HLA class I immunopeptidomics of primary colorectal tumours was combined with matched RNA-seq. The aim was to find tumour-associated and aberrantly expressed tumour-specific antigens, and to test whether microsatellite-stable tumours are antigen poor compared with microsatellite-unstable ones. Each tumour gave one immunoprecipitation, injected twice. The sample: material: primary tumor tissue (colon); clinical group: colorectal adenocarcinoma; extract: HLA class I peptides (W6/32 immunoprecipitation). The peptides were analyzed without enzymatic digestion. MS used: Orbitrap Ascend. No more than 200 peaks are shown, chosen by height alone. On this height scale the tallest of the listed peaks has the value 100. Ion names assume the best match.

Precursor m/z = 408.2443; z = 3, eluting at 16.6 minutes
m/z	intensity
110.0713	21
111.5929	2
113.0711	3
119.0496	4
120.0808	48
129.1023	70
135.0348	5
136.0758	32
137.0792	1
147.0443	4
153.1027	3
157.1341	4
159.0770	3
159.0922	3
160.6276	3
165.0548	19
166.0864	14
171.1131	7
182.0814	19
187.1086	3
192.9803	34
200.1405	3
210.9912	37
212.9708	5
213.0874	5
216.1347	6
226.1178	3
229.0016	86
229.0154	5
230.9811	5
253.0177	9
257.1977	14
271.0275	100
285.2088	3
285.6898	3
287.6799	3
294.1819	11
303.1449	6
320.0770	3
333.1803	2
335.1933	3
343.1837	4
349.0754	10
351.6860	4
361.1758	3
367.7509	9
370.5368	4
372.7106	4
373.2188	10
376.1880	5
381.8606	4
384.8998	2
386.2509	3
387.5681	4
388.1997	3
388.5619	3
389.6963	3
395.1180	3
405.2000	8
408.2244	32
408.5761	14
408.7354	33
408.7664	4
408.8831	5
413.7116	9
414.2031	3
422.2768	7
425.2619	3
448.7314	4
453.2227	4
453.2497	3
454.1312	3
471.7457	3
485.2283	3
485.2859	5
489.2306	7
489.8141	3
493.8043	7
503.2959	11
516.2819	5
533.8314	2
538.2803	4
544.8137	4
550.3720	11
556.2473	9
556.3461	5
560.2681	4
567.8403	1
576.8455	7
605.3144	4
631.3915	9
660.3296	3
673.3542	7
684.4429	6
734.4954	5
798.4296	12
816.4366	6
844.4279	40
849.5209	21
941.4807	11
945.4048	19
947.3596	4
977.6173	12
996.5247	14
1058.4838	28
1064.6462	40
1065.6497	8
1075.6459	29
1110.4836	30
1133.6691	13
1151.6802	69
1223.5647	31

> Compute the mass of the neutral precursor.
The expression (m/z − 1.00728) × 3 evaluates to 1221.711 Da.

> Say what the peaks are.
120.0808 [immonium F], 159.0770 [b2], 166.0864 [y1], 294.1819 [y2], 367.7509 [y6^2], 422.2768 [y3], 425.2619 [y7^2], 489.2306 [b5], 550.3720 [y4], 560.2681 [b6], 673.3542 [b7], 734.4954 [y6], 849.5209 [y7], 977.6173 [y8], 1064.6462 [y9], 1065.6497 [y9 M+1], 1133.6691 [y10-H2O], 1151.6802 [y10]

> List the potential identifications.
ASSKDAIKKKF, confident

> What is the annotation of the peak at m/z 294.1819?
For m/z 294.1819, the assignment is y2: the last 2 residues (KF), charge 1+.